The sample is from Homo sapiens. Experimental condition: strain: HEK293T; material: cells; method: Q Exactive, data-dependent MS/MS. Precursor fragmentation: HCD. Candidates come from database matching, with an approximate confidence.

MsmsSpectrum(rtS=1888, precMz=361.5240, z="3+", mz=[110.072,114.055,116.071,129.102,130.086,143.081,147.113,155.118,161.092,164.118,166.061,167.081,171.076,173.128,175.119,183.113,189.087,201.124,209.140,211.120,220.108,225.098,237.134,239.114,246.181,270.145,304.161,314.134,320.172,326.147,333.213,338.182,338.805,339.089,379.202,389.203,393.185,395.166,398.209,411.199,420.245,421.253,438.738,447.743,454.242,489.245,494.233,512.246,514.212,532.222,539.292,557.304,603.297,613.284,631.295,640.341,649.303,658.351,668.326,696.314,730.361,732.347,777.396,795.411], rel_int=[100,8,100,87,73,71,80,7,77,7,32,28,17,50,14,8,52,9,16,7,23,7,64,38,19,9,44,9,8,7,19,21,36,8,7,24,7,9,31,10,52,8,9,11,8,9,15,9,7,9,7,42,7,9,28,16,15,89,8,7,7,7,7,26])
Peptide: STVHTHSSVK (very strong, 99%)
Calculated mass: 1081.5516 Da; Precursor mass error: -1.3 ppm; Backbone bonds with an ion: 8 of 9; Source protein: Aminoacyl tRNA synthase complex-interacting multifunctional protein 2 (AIMP2, Q13155); Precursor neutral mass: 1081.550 Da; Order not fixed by the main ion series: S1-T2
What each peak is: 147.11 = y1, 246.18 = y2, 333.21 = y3, 420.25 = y4, 557.30 = y5, 658.35 = y6, 795.41 = y7, 398.21 = y7^2, 447.74 = y8^2, 189.09 = b2, 129.10 = y1-H2O, 130.09 = y1-NH3, 539.29 = y5-H2O, 640.34 = y6-H2O, 777.40 = y7-H2O, 389.20 = y7-H2O^2, 438.74 = y8-H2O^2, 171.08 = b2-H2O, 270.15 = b3-H2O, 732.35 = b7-H2O, 161.09 = a2, 173.13 = TV-CO internal, 183.11 = TV-H2O internal, 201.12 = TV internal, 209.14 = VH-CO internal, 211.12 = HT-CO internal, 225.10 = HS internal, 237.13 = VH internal, 239.11 = HT internal, 320.17 = TVH-H2O internal, 326.15 = THS internal, 338.18 = TVH internal, 411.20 = HSSV internal, 110.07 = imm(H)